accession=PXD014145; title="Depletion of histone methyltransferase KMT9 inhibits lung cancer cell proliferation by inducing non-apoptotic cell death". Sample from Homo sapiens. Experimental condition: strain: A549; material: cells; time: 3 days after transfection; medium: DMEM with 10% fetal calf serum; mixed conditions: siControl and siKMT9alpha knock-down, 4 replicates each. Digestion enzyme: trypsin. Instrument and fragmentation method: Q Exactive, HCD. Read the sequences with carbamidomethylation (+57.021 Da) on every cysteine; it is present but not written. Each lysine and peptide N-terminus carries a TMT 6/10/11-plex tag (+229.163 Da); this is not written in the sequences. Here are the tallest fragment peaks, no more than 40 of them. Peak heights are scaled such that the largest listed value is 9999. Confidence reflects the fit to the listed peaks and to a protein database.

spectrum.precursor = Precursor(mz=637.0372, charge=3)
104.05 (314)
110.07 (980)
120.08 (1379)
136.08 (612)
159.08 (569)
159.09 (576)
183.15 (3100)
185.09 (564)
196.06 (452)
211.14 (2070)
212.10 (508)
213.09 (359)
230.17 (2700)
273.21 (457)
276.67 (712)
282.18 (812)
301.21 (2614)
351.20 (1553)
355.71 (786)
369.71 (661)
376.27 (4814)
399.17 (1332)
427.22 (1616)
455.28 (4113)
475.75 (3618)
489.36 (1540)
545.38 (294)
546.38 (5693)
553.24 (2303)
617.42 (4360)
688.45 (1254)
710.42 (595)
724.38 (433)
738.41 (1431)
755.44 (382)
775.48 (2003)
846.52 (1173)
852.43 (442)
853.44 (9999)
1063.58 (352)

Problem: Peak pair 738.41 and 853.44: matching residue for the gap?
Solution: Delta = 115.03; match: aspartate (D) (residue mass 115.03).

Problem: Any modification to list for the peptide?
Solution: No modification to report.

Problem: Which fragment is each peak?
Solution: 159.08 (int. AS); 159.09 (Imm-W); 183.15 (int. PL-CO); 185.09 (int. DP-CO); 211.14 (int. PL); 213.09 (int. DP); 230.17 (whole tag); 273.21 (a1); 282.18 (int. PLA); 301.21 (b1); 376.27 (y1); 399.17 (int. PWD); 455.28 (b3); 489.36 (y2); 546.38 (y3); 553.24 (int. PGPWD); 617.42 (y4); 688.45 (y5); 710.42 (a5); 738.41 (b5); 775.48 (y6); 846.52 (y7); 853.44 (b6); 1063.58 (b8)

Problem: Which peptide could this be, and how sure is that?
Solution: APGPWDPLASAAGLK
Est. probability: 0.99

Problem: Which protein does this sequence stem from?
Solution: DnaJ homolog subfamily B member 6 (DNAJB6, O75190), residues 288 to 302.

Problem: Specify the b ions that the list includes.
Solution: b1, b3, b5, b6 and b8.

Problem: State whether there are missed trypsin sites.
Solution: There are none.

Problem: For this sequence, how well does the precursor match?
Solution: The mass error is +1.2 ppm, as the calculated m/z is 637.0364.